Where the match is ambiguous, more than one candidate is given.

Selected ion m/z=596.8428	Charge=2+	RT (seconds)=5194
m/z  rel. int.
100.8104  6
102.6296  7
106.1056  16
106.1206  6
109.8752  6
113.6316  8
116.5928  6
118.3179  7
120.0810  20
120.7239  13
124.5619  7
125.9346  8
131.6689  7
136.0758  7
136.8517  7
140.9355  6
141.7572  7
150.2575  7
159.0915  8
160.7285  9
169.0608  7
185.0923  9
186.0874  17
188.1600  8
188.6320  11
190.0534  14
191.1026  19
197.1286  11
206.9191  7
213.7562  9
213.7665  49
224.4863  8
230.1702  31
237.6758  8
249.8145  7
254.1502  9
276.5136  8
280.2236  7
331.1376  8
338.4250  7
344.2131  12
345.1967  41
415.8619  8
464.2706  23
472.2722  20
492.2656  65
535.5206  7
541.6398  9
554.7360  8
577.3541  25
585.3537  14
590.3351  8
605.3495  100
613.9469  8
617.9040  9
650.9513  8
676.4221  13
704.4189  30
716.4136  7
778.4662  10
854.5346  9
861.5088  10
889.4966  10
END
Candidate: [TMT6plex]-DFLVGQLTA
ID confidence: 0.98
Theoretical neutral mass: 1191.6702 Da
Matched intensity: 44%
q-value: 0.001
Source protein: DNA topoisomerase 2 (Top2, P15348)
Organism: Drosophila melanogaster
Observed mass: 1191.671 Da
Residues whose order the peaks leave open: G5-Q6, T8-A9
Identified fragments:
191.10: y(2) +TA
345.20: b(1) +[TMT6plex]-D
492.27: b(2) +F
605.35: b(3) +L
704.42: b(4) +V
889.50: b(6) +GQ
464.27: a(2)
577.35: a(3)
676.42: a(4)
861.51: a(6)
120.08: Imm-F
230.17: cleaved tag

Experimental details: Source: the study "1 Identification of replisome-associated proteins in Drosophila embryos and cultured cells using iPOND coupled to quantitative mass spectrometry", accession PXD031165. The material is from Drosophila melanogaster. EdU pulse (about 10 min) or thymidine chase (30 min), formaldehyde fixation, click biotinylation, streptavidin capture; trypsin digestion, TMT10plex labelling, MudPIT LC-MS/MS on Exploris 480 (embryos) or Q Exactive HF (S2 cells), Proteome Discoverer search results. Digested with trypsin. How were the ions fragmented? By HCD.